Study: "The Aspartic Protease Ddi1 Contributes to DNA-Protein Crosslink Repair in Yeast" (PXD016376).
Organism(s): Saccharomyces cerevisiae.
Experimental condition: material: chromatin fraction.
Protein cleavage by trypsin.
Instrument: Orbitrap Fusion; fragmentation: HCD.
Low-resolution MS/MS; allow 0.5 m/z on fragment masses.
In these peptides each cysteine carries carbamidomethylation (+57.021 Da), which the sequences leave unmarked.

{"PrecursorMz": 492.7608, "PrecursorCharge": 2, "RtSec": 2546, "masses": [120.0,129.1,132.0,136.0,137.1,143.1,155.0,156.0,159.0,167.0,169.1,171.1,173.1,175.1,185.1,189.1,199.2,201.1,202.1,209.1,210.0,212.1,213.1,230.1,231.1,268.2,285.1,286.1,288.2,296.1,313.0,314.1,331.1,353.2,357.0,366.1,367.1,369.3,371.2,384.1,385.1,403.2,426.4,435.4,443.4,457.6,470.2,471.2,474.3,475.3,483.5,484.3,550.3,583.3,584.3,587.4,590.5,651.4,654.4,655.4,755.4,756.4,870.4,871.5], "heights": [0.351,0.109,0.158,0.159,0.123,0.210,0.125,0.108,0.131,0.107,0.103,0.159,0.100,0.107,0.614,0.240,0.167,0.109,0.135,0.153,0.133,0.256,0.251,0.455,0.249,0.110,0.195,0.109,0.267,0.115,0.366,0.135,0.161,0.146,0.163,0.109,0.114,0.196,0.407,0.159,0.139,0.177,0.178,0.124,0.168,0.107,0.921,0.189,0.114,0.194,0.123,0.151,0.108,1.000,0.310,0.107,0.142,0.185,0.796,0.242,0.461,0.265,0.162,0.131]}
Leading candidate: DNTAIVWR(+10.01)
Probability: 0.99
PTMs: a heavy SILAC label on R8
Theoretical neutral mass: 983.5064 Da
Precursor mass error: +0.7 ppm
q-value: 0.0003
Source protein: U3 small nucleolar RNA-associated protein 13 (UTP13, Q05946)
Protein's organism: Saccharomyces cerevisiae
Measured neutral mass: 983.507 Da
Identified fragments:
159.0 → immonium W
167.0 → y1-H2O
185.1 → y1
202.1 → a2
212.1 → b2-H2O
230.1 → b2
313.0 → b3-H2O
331.1 → b3
353.2 → y2-H2O
371.2 → y2
384.1 → b4-H2O
435.4 → y7^2
470.2 → y3
471.2 → y3+i
583.3 → y4
584.3 → y4+i
654.4 → y5
655.4 → y5+i
755.4 → y6
756.4 → y6+i